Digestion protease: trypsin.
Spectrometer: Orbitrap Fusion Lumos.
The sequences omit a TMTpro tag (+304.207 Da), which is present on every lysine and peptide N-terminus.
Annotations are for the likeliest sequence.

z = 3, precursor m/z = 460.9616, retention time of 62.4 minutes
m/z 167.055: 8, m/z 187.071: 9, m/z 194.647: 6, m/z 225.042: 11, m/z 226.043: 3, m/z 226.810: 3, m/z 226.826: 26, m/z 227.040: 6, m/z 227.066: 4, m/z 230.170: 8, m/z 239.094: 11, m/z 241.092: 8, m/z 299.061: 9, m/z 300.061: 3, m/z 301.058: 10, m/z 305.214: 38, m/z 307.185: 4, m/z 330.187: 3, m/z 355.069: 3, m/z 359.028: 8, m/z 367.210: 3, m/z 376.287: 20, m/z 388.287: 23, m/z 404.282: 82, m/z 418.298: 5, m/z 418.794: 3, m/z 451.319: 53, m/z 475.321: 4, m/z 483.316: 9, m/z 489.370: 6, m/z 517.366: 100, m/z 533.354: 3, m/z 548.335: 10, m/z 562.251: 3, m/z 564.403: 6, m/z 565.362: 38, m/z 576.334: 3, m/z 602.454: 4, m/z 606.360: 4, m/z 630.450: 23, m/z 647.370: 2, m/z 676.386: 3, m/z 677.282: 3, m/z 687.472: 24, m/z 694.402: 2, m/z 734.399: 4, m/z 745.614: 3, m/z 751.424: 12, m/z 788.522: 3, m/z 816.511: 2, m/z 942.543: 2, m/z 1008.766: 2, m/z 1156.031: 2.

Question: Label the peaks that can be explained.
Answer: 451.319 y1; 565.362 y2; 694.402 y3; 751.424 y4; 404.282 b1; 517.366 b2; 630.450 b3; 687.472 b4; 816.511 b5; 548.335 y2-NH3; 734.399 y4-NH3; 367.210 y4-H2O²⁺; 376.287 a1; 489.370 a2; 602.454 a3; 788.522 a5; 187.071 int(GE); 305.214 intact tag

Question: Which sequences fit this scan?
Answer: VLLGENK
Conf.: 0.99
Alternative assignments: none close

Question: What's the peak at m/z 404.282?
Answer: The peak at m/z 404.282 is b1: the first residue (V), charge 1+.

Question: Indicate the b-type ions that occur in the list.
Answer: b1, b2, b3, b4 and b5.

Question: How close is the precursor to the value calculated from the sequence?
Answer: Error -0.3 ppm vs. calculated m/z 460.9617.

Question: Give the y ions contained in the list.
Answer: y1, y2, y3 and y4.